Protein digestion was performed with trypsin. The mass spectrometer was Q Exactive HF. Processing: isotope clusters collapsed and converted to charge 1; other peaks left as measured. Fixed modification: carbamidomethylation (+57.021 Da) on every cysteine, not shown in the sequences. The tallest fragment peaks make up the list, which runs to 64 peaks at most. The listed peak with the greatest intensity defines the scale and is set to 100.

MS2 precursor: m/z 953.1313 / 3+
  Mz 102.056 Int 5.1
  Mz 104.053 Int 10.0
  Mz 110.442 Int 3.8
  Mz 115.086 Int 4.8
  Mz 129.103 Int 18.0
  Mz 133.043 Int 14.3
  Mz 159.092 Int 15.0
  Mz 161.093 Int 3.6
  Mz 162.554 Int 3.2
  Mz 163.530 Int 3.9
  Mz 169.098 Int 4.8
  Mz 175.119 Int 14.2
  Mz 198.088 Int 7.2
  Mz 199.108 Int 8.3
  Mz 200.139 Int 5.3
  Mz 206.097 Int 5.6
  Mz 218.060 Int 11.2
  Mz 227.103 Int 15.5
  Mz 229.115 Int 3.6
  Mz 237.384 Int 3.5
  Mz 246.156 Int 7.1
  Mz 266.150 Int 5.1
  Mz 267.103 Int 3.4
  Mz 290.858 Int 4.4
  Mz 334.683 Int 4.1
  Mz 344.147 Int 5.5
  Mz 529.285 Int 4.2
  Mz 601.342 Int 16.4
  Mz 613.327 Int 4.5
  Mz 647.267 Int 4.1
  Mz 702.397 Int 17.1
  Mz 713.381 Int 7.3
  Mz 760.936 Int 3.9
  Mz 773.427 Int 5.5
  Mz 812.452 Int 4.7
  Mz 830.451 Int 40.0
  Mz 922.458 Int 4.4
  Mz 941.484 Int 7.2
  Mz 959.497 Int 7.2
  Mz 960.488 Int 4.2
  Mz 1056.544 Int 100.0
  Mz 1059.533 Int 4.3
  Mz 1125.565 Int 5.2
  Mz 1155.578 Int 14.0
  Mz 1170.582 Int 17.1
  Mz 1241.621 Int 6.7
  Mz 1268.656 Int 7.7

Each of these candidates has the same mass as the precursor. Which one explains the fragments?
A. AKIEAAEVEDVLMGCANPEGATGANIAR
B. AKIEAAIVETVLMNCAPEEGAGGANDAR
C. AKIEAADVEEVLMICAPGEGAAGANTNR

AKIEAAEVEDVLMGCANPEGATGANIAR, candidate A. Matched b and y ions by option: 16 for A, 3 for B and 4 for C.

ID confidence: 99%
Peak labels:
ion	m/z
Imm-E	102.056
Imm-M	104.053
Imm-C(cam)	133.043
y1	175.119
PE-CO internal	199.108
b2	200.139
GC internal	218.060
PE internal	227.103
y2	246.156
VED internal	344.147
y6	601.342
y7	702.397
b7	713.381
y8	773.427
b8	812.452
y9	830.451
b9	941.484
y10	959.497
y11	1056.544
b11	1155.578
y12	1170.582
y13	1241.621
b12	1268.656